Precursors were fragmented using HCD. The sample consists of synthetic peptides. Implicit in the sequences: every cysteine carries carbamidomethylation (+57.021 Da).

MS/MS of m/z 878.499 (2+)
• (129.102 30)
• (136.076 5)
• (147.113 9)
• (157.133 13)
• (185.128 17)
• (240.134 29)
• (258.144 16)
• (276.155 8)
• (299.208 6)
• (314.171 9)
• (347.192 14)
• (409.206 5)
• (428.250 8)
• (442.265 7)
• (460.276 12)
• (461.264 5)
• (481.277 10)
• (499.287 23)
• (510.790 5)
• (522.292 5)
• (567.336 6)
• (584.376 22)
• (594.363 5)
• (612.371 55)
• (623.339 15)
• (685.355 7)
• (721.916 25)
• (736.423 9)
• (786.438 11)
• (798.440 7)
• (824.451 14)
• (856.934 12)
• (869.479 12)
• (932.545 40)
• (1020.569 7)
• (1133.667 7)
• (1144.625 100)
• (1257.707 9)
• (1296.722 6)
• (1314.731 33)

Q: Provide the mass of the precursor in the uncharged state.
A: (m/z − 1.00728) × 2 = 1754.983 Da.

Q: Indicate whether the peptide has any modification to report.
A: No, nothing to report.

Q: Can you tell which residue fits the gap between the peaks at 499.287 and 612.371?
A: The gap equals 113.084 and corresponds to leucine or isoleucine (L/I), which has a residue mass of 113.084.

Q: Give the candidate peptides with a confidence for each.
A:
1. ALEKGLPDPVLYLAEK (99%)

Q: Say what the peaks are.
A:
1144.625: y10
612.371: b6
932.545: y8
1314.731: y12
129.102: y1-H2O
721.916: y13 2+
499.287: b5
584.376: a6
185.128: b2
258.144: y2-H2O
623.339: y5
347.192: y3
824.451: b8
157.133: a2
460.276: y4
786.438: y14 2+
481.277: b5-H2O
147.113: y1
314.171: b3
736.423: y6
1257.707: y11
428.250: int(LEKG)
276.155: y2
442.265: b4
685.355: int(PDPVLY)
1020.569: b10
1296.722: b12
299.208: int(KGL)
567.336: b11 2+
594.363: b6-H2O
522.292: int(PDPVL)
510.790: b10 2+
136.076: imm Y
409.206: int(PDPV)

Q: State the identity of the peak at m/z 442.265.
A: For m/z 442.265, the assignment is b4: the first 4 residues (ALEK), charge 1+.

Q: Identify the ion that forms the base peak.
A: Assignment for m/z 1144.625: y10, i.e. the last 10 residues (PDPVLYLAEK), charge 1+.

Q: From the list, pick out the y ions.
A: y1, y2, y3, y4, y5, y6, y8, y10, y11, y12, y13 and y14.